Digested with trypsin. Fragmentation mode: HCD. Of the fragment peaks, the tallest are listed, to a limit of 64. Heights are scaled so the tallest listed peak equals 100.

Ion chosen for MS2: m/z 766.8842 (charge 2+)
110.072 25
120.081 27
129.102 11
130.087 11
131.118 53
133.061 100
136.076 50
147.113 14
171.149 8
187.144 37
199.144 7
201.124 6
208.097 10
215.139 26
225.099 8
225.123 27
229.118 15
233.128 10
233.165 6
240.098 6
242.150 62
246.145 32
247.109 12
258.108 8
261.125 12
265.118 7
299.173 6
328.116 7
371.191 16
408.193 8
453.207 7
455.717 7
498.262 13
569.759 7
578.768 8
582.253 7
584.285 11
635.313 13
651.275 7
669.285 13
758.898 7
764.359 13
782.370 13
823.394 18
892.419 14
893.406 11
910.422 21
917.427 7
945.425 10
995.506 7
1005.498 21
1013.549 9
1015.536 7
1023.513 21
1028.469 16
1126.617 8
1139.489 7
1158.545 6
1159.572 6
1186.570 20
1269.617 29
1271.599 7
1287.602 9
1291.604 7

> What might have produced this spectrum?
LQESEVHSIYTLN
Probability: 99%
Alternative assignments: none found

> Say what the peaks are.
110.072 is imm H, 133.061 is y1, 136.076 is imm Y, 187.144 is int TL-CO, 201.124 is int SI, 215.139 is int TL, 225.099 is int HS, 225.123 is b2-NH3, 229.118 is y2-NH3, 240.098 is int QE-H2O, 242.150 is b2, 246.145 is y2, 247.109 is int YT-H2O, 258.108 is int QE, 265.118 is int YT, 371.191 is b3, 453.207 is int SEVH, 455.717 is b8^2+, 635.313 is b11-H2O^2+, 823.394 is b7, 892.419 is b8-H2O, 893.406 is b8-NH3, 910.422 is b8, 1005.498 is b9-H2O, 1023.513 is b9, 1186.570 is b10, 1269.617 is b11-H2O, 1291.604 is y11

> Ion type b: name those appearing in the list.
b2, b3, b7, b8, b9 and b10.

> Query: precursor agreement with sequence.
Referenced to the computed m/z of 766.8832, the error is +1.3 ppm.